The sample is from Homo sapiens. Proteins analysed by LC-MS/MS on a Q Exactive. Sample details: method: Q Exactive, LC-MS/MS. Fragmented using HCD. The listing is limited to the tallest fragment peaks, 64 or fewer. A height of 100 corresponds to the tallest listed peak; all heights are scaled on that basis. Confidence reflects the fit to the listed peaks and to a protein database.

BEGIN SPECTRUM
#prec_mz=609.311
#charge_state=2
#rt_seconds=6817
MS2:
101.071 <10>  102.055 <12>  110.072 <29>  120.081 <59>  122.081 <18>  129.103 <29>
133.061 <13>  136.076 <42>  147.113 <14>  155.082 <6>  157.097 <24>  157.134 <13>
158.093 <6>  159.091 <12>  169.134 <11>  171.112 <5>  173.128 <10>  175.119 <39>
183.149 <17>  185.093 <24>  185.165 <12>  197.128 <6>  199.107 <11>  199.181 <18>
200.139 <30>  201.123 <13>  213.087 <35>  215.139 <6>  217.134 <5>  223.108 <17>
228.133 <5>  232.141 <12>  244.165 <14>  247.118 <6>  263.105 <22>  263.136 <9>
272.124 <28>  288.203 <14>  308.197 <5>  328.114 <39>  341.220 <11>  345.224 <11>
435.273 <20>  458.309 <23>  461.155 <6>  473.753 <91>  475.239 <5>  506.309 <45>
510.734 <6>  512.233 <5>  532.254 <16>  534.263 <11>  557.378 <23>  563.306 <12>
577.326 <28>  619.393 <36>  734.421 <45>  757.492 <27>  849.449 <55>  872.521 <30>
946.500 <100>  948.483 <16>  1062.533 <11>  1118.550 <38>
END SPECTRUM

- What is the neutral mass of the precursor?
  Computed: 1216.607 Da. Method: (m/z − 1.00728) × 2.

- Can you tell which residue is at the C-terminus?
  Residue: arginine (R).

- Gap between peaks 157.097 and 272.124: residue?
  They sit 115.027 apart, and that matches aspartate (D) (residue mass 115.027).

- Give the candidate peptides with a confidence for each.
  VGDPDDLAFLR
Est. probability: 0.99

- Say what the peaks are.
  175.119 is y1 | 288.203 is y2 | 435.273 is y3 | 506.309 is y4 | 619.393 is y5 | 734.421 is y6 | 849.449 is y7 | 946.500 is y8 | 473.753 is y8^2 | 1118.550 is y10 | 157.097 is b2 | 272.124 is b3 | 158.093 is y1-NH3 | 129.103 is a2 | 185.093 is internal-DP-CO | 213.087 is internal-DP | 328.114 is internal-DPD | 512.233 is internal-PDDLA | 120.081 is immonium F

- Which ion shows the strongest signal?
  The annotation at m/z 946.500 is y8, which stands for the last 8 residues (PDDLAFLR), charge 1+.